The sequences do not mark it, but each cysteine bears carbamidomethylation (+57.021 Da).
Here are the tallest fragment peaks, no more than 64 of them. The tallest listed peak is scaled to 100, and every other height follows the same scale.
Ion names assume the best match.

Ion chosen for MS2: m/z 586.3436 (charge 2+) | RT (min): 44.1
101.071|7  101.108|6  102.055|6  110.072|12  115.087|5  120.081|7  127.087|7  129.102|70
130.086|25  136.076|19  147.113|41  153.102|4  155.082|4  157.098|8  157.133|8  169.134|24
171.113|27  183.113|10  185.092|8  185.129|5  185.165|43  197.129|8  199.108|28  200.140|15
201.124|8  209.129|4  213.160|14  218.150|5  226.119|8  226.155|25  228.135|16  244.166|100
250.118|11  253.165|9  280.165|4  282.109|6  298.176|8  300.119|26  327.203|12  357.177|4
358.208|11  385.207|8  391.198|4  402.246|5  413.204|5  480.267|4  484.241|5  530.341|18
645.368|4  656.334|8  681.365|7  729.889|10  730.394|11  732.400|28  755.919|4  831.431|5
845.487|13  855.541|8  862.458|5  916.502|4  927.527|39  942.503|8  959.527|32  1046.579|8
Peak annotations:
y1: 147.113
y4: 530.341
y5: 645.368
y6: 732.400
y7: 845.487
y8: 959.527
y8^2: 480.267
b2: 213.160
b3: 327.203
y1-H2O: 129.102
y1-NH3: 130.086
y8-NH3: 942.503
a2: 185.165
Imm-K: 101.108
Likeliest peptide: VINLSDNRLK 90% or VLNLSDNRLK 10%
Formula: C50H90N16O16
Error: +0.5 ppm
Backbone bonds with an ion: 6 of 9
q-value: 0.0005
Precursor neutral mass: 1170.673 Da
Order not fixed by the main ion series: V1-I2, N7-L9

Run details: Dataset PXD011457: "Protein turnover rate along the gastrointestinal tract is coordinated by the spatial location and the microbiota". Organism: Mus musculus. Experimental condition: fraction: SAX fraction pH 11. Protease used: trypsin. Fragmentation by HCD.